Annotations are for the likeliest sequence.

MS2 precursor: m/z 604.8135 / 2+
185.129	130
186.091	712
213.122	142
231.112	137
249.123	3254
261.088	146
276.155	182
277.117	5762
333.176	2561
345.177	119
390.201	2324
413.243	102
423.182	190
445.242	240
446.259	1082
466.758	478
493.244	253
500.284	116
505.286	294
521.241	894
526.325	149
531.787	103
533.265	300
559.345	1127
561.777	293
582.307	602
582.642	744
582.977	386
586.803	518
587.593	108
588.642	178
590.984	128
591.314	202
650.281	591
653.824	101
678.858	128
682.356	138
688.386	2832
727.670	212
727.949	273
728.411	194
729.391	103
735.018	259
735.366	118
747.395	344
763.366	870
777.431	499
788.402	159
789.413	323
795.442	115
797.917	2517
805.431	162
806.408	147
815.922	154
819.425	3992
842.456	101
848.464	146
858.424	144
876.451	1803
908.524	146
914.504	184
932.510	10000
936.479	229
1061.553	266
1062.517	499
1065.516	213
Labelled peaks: y8 (932.51); b2 (277.12); y7 (819.43); a2 (249.12); y6 (688.39); y3 (333.18); b3 (390.20); b7 (876.45); y5 (559.35); y4 (446.26); b4 (521.24); b6 (763.37); b5 (650.28); b9 (1062.52); y8^2 (466.76); y9 (1061.55); a4 (493.24); y8-18 (914.50); y2 (276.16); internal ME (261.09)
Top candidate: FELMELIGEK
Confidence: 99%
Mods: none; Chemical formula: C55H89N11O17S; Monoisotopic mass: 1207.6159 Da; Error: -2.8 ppm; Matched intensity: 75%; Neutral mass: 1207.612 Da; Stretches of unproven order: none

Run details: Cleaved with trypsin. Acquisition: CID on LTQ Orbitrap Velos.